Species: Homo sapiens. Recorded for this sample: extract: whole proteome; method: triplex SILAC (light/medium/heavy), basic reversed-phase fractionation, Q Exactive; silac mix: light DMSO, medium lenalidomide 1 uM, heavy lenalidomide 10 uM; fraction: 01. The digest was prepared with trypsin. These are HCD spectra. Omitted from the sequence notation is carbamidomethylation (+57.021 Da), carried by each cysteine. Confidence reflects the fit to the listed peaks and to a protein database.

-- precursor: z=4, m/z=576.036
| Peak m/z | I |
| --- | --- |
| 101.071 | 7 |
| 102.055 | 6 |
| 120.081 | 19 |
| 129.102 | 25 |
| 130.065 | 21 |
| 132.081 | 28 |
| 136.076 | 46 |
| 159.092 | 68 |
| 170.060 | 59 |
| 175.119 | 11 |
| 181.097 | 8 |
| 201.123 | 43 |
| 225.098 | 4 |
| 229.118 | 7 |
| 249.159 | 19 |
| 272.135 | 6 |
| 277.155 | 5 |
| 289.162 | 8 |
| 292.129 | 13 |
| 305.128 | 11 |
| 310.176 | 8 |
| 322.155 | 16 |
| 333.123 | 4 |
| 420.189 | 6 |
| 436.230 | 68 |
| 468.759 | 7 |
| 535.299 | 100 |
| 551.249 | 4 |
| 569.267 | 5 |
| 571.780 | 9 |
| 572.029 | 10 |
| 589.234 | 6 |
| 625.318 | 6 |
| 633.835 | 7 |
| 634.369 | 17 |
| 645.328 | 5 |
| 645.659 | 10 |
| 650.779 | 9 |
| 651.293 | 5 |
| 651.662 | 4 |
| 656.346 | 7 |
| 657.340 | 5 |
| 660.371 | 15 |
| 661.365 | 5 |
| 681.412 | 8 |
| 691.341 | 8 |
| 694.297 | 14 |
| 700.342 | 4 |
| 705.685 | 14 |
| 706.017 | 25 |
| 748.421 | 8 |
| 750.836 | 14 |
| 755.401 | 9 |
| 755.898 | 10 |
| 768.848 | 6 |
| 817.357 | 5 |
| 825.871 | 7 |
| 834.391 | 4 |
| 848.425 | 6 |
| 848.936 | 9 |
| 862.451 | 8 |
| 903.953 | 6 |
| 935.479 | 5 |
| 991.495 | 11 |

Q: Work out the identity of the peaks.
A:
- y1 +R, 175.119
- y2 +N, 289.162
- y3 +F, 436.230
- y4 +V, 535.299
- y5 +V, 634.369
- y7 +NN, 862.451
- y8 +E, 991.495
- y10++ +FK, 633.835
- y11++ +D, 691.341
- y12++ +K, 755.401
- y13++ +W, 848.425
- y16+++ +YQQ, 705.685
- b12++, 834.391
- y2-NH3, 272.135
- y10-NH3++, 625.318
- y14-NH3++, 903.953
- b4-NH3, 589.234
- b11-NH3++, 768.848
- b12-NH3++, 825.871
- a2, 322.155
- prec-NH3++++, 571.780
- internal YQ, 292.129
- internal YQQ, 420.189
- imm(Q), 101.071
- imm(E), 102.055
- imm(F), 120.081
- imm(Y), 136.076
- imm(W), 159.092
- prec-NH3++++ isotope, 572.029
- y16+++ isotope, 706.017
- y12++ isotope, 755.898

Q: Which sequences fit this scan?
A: WYQQWKDFKENNVVFNR
Reliability: confident
Alternatives: none close

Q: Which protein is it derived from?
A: Mitochondrial import inner membrane translocase subunit TIM44 (TIMM44, O43615), residues 241 to 257.